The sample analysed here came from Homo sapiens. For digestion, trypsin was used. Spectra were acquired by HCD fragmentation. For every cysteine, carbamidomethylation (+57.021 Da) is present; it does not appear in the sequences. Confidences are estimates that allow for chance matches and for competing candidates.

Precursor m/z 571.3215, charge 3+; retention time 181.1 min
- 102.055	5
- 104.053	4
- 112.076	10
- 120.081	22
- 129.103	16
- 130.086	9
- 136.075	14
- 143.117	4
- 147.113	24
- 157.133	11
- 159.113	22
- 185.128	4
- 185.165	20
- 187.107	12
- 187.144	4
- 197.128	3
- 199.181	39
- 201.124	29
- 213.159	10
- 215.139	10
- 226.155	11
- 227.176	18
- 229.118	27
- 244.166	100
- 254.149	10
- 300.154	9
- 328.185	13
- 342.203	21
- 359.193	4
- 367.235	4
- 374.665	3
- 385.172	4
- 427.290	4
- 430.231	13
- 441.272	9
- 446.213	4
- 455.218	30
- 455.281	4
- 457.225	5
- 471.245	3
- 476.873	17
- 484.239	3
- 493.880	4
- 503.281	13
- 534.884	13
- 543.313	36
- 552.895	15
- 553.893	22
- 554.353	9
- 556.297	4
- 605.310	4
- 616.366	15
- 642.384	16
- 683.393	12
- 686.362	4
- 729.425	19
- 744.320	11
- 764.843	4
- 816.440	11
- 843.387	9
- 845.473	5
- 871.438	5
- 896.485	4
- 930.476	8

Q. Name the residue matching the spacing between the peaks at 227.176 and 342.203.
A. Subtraction gives 115.027, which matches the residue mass of aspartate (D) (115.027).

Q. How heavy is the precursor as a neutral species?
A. It is 1710.943 Da, since (m/z − 1.00728) × 3 gives that value.

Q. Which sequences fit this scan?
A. LLDLVEVNSSVLADPK
How sure: firm

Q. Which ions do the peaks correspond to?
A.
102.06 → imm(E)
129.10 → y1-H2O
130.09 → y1-NH3
147.11 → y1
157.13 → LA-CO internal
159.11 → SV-CO internal
185.13 → LA internal
185.17 → LV-CO internal
187.11 → SV internal
199.18 → a2
201.12 → LD-CO internal
213.16 → LV internal
226.16 → y2-H2O
227.18 → b2
229.12 → LD internal
244.17 → y2
300.15 → LAD internal
328.19 → DLV internal
342.20 → b3
359.19 → y3
427.29 → a4
430.23 → y4
441.27 → LDLV internal
455.28 → b4
543.31 → y5
554.35 → b5
642.38 → y6
683.39 → b6
729.43 → y7
816.44 → y8

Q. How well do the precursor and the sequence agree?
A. Error +1.3 ppm vs. calculated m/z 571.3207.